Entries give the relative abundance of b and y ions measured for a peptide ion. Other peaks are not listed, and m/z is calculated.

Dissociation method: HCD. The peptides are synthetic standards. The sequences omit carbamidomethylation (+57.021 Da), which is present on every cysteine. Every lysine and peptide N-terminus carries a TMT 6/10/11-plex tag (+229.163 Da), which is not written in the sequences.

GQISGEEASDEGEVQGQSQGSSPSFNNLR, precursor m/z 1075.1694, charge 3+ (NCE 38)
175.119	490	y1
288.203	196	y2
402.246	137	y3
415.250	529	b2
516.289	294	y4
528.334	588	b3
615.366	333	b4
663.357	137	y5
672.388	274	b5
801.430	607	b6
847.442	999	y7
930.473	646	b7
934.474	353	y8
1001.510	705	b8
1021.506	235	y9
1078.528	548	y10
1088.542	215	b9
1203.569	274	b10
1206.586	137	y11
1293.618	255	y12
1478.698	157	y14
1518.676	137	b13

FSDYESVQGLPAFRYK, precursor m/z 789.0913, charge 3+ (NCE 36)
376.276	999	y1
377.239	280	b1
464.271	100	b2
505.803	320	y6++
539.339	240	y2
562.345	150	y7++
579.298	919	b3
590.856	120	y8++
654.885	120	y9++
742.361	280	b4
747.935	180	y11++
812.456	100	y12++
871.404	350	b5
893.988	290	y13++
958.436	310	b6
995.018	100	y15++
1010.598	529	y6
1057.504	190	b7
1180.704	140	y8
1242.584	110	b9
1308.763	100	y9

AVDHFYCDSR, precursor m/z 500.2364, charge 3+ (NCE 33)
175.119	50	y1
262.151	759	y2
301.207	30	b1
326.684	859	b4++
350.640	20	y5++
377.178	50	y3
400.219	230	b5++
400.276	60	b2
424.174	20	y6++
481.750	70	b6++
492.703	60	y7++
515.303	999	b3
537.209	310	y4
561.766	20	b7++
619.279	190	b8++
652.362	400	b4
662.795	10	b9++
700.272	629	y5
799.430	30	b5
847.340	290	y6

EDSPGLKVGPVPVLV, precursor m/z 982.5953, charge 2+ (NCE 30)
231.170	90	y2
359.213	50	b1
427.292	290	y4
474.240	320	b2
561.272	100	b3
593.348	80	b7++
623.413	10	y6
642.882	140	b8++
671.393	140	b9++
680.434	30	y7
715.346	10	b5
719.919	60	b10++
769.453	999	b11++
779.503	20	y8
817.980	40	b12++
828.430	30	b6
867.514	390	b13++
924.056	240	b14++
1136.760	20	y9
1185.688	40	b7
1284.756	60	b8
1341.778	20	b9
1403.919	20	y12
1490.951	30	y13
1537.899	60	b11

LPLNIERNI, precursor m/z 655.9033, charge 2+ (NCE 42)
132.102	20	y1
246.145	40	y2
343.254	999	b1
402.246	200	y3
440.307	60	b2
531.289	60	y4
533.335	50	b7++
553.391	140	b3
590.356	20	b8++
644.373	40	y5
667.434	330	b4
758.416	80	y6
780.518	60	b5
871.500	50	y7
909.561	50	b6
968.552	390	y8

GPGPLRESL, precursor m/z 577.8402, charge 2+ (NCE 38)
132.102	230	y1
219.134	280	y2
287.192	589	b1
348.177	20	y3
384.244	40	b2
404.256	569	b6++
434.748	60	y8++
441.266	999	b3
468.777	300	b7++
504.278	110	y4
512.293	250	b8++
538.319	50	b4
651.403	440	b5
714.414	80	y6
771.436	60	y7
868.489	380	y8

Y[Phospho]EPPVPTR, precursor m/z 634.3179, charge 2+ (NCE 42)
175.119	679	y1
276.167	50	y2
333.700	10	y6++
373.219	639	y3
472.288	40	y4
473.200	470	b1
569.341	120	y5
602.242	979	b2
666.393	999	y6
699.295	410	b3
795.436	50	y7
796.348	50	b4
895.416	210	b5
1093.517	40	b7